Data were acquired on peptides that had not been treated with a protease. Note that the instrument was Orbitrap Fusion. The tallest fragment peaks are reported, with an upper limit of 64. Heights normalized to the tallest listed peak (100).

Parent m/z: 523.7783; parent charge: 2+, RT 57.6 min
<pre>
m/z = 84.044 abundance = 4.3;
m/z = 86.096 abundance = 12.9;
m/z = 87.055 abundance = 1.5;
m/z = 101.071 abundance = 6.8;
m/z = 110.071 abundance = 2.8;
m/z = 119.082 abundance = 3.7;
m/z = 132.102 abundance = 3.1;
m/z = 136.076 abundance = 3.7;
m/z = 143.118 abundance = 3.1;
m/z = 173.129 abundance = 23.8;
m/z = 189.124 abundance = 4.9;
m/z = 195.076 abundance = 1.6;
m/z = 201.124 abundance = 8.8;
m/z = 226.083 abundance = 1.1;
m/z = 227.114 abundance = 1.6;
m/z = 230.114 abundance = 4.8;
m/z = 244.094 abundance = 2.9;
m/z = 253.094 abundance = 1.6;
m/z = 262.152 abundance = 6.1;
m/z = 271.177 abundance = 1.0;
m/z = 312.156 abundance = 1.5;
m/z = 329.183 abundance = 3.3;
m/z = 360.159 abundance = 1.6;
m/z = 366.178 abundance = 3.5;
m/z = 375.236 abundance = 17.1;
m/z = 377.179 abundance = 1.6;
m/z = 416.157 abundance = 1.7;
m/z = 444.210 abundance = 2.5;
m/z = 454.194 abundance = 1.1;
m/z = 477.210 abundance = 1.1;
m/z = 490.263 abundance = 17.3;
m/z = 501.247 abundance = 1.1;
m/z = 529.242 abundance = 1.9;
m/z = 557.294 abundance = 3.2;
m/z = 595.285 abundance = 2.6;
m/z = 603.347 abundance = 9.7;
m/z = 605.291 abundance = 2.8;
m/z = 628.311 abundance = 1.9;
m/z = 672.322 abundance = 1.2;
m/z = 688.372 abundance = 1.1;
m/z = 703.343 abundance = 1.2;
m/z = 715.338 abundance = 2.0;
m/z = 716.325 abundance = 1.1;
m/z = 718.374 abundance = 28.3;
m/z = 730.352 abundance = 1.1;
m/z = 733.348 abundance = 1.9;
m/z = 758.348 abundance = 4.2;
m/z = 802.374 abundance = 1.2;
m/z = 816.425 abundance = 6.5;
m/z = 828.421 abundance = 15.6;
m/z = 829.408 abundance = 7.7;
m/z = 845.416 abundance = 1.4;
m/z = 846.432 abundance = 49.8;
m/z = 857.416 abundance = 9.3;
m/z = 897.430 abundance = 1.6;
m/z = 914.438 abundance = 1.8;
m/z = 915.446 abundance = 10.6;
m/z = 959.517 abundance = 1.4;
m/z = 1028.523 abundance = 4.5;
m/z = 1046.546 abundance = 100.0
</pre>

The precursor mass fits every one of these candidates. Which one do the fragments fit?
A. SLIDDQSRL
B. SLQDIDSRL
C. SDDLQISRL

B, i.e. SLQDIDSRL. b and y ions that find a matching peak: 8 for A, 13 for B and 5 for C.

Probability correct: 0.99
Matched peaks:
  84.044 imm. Q-NH3
  86.096 imm. L/I
  101.071 imm. Q
  132.102 y1
  173.129 a2
  201.124 b2
  244.094 internal QD
  271.177 y2-NH3
  312.156 b3-NH3
  329.183 b3
  375.236 y3
  444.210 b4
  490.263 y4
  557.294 b5
  603.347 y5
  672.322 b6
  718.374 y6
  828.421 y7-H2O
  829.408 y7-NH3
  846.432 y7
  915.446 b8
  959.517 y8
  1046.546 parent
Probable co-eluting peptide: TQIDHYVGI/2 at m/z 523.27, with y2 189.124, b2 230.114, b5 595.285, y6 703.343, b6 758.348, y7 816.425, b7 857.416, b8 914.438